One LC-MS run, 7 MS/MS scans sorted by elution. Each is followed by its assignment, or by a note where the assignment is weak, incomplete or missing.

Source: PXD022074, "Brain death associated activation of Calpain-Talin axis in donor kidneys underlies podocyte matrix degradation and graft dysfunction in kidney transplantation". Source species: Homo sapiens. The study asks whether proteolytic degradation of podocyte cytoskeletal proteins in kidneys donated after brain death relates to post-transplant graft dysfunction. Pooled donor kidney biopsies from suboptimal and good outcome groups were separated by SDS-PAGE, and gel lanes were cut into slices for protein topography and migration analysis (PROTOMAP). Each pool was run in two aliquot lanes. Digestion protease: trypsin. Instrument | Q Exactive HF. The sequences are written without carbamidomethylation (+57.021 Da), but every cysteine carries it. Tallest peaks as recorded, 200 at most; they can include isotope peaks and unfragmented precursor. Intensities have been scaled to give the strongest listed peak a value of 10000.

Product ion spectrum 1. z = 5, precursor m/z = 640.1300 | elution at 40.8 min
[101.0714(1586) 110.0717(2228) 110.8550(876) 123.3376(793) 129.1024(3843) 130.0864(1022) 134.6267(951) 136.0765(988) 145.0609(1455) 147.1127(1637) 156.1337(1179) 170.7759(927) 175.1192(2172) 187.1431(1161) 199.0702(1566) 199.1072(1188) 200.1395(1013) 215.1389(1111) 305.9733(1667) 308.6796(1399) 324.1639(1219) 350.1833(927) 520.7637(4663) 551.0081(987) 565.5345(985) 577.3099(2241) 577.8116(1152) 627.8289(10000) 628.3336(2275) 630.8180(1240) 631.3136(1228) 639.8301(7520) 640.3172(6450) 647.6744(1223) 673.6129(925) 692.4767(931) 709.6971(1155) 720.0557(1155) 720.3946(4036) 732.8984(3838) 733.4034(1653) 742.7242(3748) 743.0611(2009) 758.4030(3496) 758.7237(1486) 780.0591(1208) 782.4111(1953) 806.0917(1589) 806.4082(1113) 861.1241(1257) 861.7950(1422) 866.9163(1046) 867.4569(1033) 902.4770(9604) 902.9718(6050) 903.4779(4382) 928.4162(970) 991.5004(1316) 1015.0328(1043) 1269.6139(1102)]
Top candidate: GSSGPTQIN(+0.98)QVVSHPNQPLTITAHDDRGIR (prob. 0.40); else GSSGPTQINQVVSHPNQPLTITAHDDRGIR isolated at M+1 (prob. 0.30); else GSSGPTQINQ(+0.98)VVSHPNQPLTITAHDDRGIR (prob. 0.10); else GSSGPTQ(+0.98)INQVVSHPNQPLTITAHDDRGIR (prob. 0.10)
A deamidated peptide is hard to tell from a heavier isotope of the unmodified one.
Peak labels, taking the likeliest candidate:
imm(Q): 101.0714
imm(H): 110.0717
b2: 145.0609
y1: 175.1192
internal-LT-CO: 187.1431
internal-PT: 199.1072
internal-LT: 215.1389
y5++: 308.6796
internal-VSH: 324.1639
y9++: 520.7637
y10++: 577.3099
y10++ isotope: 577.8116
y11++: 627.8289
y11++ isotope: 628.3336
y17+++: 647.6744
y19+++: 709.6971
y13++: 732.8984
y13++ isotope: 733.4034
y20+++: 742.7242
y20+++ isotope: 743.0611
b17++: 866.9163
y16++: 902.4770
y16++ isotope: 902.9718
y16++ 2nd isotope: 903.4779

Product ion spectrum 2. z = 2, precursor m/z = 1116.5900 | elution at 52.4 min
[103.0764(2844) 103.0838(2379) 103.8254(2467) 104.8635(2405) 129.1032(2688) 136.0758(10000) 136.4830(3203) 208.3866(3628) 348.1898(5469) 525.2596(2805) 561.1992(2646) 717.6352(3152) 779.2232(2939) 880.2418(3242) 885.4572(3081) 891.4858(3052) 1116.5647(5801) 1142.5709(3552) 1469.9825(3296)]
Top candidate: ALYVSDKLQAGTVFVNTYNK isolated at M+1 (prob. 0.60)
Peak labels:
y1-H2O: 129.1032
imm(Y): 136.0758
b3: 348.1898
y4: 525.2596
y7: 885.4572
y10: 1142.5709

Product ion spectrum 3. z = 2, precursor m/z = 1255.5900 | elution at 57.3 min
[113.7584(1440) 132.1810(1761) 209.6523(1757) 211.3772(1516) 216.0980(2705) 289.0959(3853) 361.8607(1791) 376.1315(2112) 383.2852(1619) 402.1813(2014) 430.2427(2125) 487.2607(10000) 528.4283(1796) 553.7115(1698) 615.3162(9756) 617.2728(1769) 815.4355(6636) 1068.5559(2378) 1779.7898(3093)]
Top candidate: SQCQLIDSSEDLGM(+15.99)ISIQGPASR isolated at M+2 (prob. 0.90)
Peak labels:
b2: 216.0980
internal-QC: 289.0959
b3: 376.1315
internal-CQL: 402.1813
y4: 430.2427
y5: 487.2607
y6: 615.3162
b5: 617.2728
y8: 815.4355

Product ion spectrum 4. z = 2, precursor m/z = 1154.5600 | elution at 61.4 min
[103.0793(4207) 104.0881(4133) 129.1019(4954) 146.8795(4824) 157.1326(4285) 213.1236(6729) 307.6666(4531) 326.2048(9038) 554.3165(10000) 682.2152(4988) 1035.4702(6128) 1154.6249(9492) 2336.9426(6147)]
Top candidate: (+42.01)-LGILDFTEQDVASHQSYSQK (prob. 0.40)
Peak labels:
y1-H2O: 129.1019
b2: 213.1236
b3: 326.2048
b5: 554.3165
y9: 1035.4702

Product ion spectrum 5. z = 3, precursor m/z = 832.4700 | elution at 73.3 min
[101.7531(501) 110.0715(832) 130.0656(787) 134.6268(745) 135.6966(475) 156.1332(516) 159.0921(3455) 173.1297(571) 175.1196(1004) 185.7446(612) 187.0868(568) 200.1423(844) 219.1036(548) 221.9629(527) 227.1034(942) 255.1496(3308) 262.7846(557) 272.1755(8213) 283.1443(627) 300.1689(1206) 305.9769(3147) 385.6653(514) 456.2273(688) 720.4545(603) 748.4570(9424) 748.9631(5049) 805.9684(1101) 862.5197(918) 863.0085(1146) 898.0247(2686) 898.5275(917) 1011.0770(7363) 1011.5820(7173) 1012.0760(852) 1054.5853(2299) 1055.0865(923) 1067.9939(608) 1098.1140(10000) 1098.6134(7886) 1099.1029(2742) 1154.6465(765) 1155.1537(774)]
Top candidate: WLSSPEALDGIVGTLGAQALALRR isolated at M+1 (prob. 0.90)
Peak labels:
imm(W): 159.0921
y1: 175.1196
internal-PE: 227.1034
a2: 272.1755
b2: 300.1689
b4-H2O: 456.2273
y15++: 748.4570
y15++ isotope: 748.9631
y16++: 805.9684
y17++: 862.5197
y18++: 898.0247
y18++ isotope: 898.5275
y20++: 1011.0770
y20++ isotope: 1011.5820
y20++ 2nd isotope: 1012.0760
y21++: 1054.5853
y21++ isotope: 1055.0865
y22++: 1098.1140
y22++ isotope: 1098.6134
y23++: 1154.6465
y23++ isotope: 1155.1537

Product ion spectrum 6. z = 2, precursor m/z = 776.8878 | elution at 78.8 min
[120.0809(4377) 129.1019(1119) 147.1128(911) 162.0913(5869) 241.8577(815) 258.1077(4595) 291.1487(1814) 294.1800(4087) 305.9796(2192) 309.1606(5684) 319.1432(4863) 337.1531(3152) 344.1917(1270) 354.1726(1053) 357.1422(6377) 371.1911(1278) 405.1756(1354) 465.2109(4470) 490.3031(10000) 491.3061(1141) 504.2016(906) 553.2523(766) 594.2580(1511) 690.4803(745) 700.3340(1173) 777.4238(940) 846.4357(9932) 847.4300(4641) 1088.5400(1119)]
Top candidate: (+42.01)-FFQELPGSDPVFK (prob. 0.90)
Peak labels:
imm(F): 120.0809
y1-H2O: 129.1019
y1: 147.1128
a1: 162.0913
internal-QE: 258.1077
y2: 294.1800
a2: 309.1606
b2-H2O: 319.1432
b2: 337.1531
internal-PGSD: 357.1422
internal-QEL: 371.1911
internal-FQE: 405.1756
b3: 465.2109
y4: 490.3031
y4 isotope: 491.3061
b4: 594.2580
y8: 846.4357

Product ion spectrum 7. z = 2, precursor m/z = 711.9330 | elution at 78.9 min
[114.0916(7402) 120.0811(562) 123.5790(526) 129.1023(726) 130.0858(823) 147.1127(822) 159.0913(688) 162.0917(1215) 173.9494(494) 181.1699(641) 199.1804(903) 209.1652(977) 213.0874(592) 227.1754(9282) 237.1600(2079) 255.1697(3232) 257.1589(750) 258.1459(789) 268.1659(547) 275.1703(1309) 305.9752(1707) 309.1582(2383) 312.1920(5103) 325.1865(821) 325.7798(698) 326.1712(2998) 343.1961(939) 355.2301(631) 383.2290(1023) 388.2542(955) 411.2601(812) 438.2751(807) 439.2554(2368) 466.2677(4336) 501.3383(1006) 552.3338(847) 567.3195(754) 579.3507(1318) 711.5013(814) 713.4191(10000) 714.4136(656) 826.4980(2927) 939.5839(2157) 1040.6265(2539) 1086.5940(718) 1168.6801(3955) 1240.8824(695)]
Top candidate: (+42.01)-VLGATLLPDLIQK (prob. 0.85)
Peak labels:
a1: 114.0916
y1-H2O: 129.1023
y1-NH3: 130.0858
y1: 147.1127
internal-PD: 213.0874
a2: 227.1754
b2-H2O: 237.1600
b2: 255.1697
y2-H2O: 257.1589
y2-NH3: 258.1459
y2: 275.1703
b3: 312.1920
internal-LPD: 326.1712
internal-LGAT: 343.1961
a4: 355.2301
b4: 383.2290
y3: 388.2542
internal-LLPD: 439.2554
b5-H2O: 466.2677
y4: 501.3383
b6-H2O: 579.3507
y7: 826.4980
y8: 939.5839
y9: 1040.6265
y11: 1168.6801